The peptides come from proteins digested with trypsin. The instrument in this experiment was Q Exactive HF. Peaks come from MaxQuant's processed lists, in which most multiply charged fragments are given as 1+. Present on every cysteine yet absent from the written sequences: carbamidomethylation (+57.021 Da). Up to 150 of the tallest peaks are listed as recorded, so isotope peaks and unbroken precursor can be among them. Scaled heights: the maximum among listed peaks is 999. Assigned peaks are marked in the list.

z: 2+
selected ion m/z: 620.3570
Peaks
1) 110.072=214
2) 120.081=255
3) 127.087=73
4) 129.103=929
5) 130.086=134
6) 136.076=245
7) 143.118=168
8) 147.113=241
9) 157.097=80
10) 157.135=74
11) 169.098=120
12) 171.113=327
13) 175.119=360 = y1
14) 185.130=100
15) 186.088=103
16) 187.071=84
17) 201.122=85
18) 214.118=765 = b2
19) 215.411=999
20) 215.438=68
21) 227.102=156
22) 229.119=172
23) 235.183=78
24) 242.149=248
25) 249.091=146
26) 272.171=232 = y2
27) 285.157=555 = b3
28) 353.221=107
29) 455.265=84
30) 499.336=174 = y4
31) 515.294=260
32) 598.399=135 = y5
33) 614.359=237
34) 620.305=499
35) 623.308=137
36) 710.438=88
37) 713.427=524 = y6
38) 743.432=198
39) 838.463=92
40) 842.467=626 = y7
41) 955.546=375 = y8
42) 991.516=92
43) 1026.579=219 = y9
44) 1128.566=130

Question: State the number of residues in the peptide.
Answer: It has 11 residues.

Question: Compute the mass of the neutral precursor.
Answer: A neutral mass of 1238.699 Da follows from (m/z − 1.00728) × 2.

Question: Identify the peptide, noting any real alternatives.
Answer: VNALEN(+0.98)VVKPR
Probability correct: 99%

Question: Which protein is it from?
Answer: V-type proton ATPase subunit D (LOC100824871, I1J2G8), residues 180 to 190.